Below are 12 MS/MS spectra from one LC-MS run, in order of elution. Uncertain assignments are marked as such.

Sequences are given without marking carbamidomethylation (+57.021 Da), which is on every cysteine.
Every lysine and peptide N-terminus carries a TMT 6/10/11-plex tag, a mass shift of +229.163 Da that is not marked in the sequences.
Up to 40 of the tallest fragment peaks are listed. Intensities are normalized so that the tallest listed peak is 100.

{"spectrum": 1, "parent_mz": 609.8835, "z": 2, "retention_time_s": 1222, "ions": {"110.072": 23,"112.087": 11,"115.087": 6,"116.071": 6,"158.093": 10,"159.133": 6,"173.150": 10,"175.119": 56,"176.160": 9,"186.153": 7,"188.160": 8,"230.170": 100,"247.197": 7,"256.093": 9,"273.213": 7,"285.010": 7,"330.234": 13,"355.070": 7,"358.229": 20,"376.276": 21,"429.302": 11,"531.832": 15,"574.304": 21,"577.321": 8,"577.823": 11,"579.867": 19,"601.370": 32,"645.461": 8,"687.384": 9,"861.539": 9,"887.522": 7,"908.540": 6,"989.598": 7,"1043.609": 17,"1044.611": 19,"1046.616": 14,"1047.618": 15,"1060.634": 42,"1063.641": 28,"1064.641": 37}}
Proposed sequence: unidentified

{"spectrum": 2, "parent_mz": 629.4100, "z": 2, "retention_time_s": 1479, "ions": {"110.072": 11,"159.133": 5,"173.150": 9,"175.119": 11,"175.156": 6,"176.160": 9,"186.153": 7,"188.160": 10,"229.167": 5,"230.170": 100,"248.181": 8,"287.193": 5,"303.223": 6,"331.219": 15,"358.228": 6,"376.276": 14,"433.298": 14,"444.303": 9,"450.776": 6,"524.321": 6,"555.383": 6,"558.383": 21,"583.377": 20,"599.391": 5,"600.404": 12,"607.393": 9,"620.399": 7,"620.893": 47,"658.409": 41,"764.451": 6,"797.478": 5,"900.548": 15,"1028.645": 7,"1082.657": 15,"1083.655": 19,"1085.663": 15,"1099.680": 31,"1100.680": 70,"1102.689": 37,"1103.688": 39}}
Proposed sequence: TLRPQGK (80%); none of these (20%)
Ion assignments:
y1 376.28
y2 433.30
y4 658.41
b1 331.22
b2 444.30
b3 600.40
y5-17 797.48
b3-17 583.38
a1 303.22
parent-18(2+) 620.40
parent-17(2+) 620.89
tag ion 230.17

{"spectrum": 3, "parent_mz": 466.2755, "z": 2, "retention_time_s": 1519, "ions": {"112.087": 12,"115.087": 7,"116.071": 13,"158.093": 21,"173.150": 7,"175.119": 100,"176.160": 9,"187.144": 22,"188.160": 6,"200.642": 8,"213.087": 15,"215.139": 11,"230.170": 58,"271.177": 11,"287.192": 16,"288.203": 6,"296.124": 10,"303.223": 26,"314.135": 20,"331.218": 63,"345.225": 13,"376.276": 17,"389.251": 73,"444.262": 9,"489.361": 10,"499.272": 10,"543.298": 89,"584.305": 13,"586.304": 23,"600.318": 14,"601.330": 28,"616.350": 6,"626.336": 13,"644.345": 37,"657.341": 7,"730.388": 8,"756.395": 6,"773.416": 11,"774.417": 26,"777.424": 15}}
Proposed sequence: unassigned

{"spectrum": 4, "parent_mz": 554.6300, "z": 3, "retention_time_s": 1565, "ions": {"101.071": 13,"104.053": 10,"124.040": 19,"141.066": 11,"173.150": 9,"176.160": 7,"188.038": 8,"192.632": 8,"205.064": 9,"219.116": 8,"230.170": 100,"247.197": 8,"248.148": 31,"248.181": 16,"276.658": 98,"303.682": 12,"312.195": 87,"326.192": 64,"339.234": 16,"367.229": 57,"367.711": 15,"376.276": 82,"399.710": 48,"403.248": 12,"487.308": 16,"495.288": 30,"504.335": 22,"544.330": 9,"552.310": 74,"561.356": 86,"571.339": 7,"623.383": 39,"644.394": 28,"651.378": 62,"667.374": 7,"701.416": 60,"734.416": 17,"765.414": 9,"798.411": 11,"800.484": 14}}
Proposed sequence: no confident match

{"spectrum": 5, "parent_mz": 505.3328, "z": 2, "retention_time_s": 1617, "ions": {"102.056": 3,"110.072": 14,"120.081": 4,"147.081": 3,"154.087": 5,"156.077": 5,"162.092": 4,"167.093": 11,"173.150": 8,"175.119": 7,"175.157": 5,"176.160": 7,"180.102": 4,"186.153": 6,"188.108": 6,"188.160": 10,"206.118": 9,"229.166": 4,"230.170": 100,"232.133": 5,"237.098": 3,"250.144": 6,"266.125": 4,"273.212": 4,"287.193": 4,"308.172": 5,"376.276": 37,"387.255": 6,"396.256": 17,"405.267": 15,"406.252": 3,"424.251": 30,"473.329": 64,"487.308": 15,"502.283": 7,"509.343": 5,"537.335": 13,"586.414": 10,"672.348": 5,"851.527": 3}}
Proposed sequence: unknown

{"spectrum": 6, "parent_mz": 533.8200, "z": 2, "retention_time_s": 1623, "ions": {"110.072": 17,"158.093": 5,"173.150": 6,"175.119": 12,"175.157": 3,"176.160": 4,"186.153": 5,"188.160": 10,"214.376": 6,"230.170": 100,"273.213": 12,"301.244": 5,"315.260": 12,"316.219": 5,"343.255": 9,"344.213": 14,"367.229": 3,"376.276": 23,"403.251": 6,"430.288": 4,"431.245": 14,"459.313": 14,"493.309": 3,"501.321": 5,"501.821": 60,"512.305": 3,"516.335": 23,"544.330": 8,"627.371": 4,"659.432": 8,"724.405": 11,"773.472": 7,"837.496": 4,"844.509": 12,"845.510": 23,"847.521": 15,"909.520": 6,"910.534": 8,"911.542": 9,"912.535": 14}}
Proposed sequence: none found

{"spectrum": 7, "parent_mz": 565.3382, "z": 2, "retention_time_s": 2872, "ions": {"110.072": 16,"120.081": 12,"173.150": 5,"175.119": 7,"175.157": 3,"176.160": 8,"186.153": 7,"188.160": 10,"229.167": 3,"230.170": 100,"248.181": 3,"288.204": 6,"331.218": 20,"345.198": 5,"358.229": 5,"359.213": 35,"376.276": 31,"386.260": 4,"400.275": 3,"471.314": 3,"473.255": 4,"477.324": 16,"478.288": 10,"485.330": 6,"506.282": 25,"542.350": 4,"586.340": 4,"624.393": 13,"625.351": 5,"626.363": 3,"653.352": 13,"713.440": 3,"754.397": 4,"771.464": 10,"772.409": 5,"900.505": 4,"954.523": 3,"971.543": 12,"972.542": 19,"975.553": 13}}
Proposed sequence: no confident match

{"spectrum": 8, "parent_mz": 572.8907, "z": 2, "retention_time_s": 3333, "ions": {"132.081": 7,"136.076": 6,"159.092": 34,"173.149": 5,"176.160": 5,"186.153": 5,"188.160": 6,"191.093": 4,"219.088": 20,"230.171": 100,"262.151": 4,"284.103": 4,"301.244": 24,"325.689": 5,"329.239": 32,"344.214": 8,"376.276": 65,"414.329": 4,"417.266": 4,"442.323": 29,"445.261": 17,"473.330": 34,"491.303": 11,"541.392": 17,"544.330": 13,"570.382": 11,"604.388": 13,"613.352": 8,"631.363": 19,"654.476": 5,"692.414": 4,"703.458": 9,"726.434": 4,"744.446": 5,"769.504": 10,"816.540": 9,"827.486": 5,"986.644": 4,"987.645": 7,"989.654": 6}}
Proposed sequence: no peptide assigned

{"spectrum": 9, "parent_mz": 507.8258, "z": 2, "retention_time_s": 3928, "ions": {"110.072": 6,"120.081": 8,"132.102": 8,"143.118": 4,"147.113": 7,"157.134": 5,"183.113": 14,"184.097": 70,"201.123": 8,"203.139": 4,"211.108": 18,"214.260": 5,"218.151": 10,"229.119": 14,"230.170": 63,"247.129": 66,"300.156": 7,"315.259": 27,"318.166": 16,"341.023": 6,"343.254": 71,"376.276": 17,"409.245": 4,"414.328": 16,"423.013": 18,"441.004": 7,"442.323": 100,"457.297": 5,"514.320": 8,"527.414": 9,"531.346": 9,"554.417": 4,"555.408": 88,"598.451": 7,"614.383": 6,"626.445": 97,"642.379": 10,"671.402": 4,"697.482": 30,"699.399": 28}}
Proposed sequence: not identified

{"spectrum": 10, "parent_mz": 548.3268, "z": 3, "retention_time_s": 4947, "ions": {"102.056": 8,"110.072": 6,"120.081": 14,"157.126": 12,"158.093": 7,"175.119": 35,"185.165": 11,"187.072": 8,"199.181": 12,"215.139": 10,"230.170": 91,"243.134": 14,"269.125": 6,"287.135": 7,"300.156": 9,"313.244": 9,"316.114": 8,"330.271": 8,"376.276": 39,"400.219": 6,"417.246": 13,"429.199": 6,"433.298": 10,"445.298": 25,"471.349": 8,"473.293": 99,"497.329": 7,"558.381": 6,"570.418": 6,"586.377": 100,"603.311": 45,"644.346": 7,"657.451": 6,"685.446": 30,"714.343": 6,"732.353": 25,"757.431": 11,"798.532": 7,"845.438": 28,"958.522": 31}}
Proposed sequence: no reliable match

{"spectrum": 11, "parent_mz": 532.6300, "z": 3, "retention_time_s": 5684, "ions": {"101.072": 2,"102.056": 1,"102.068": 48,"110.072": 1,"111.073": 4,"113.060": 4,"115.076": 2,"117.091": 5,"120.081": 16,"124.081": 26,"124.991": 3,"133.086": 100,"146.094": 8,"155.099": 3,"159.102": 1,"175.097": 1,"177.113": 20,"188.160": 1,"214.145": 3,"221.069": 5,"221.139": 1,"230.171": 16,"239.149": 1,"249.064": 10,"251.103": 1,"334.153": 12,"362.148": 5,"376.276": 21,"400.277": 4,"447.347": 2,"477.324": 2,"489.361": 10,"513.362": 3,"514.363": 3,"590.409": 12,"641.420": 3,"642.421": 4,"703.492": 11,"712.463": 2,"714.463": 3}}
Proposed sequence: not identified

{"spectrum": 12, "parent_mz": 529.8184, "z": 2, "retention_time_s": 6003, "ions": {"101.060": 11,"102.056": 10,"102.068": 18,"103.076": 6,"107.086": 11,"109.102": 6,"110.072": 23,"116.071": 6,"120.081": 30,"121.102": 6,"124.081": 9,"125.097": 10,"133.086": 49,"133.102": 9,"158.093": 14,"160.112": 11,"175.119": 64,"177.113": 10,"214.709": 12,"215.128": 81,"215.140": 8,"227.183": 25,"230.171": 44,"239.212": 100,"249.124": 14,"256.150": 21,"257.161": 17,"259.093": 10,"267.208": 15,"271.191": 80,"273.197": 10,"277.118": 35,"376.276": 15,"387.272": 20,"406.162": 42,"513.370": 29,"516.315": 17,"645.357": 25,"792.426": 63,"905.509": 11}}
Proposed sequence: not identified

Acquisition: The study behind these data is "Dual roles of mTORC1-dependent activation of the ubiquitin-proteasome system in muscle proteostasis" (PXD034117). Source species: Mus musculus. Sample details: material: skeletal muscle. Digestion protease: trypsin. Data acquired on Q Exactive HF.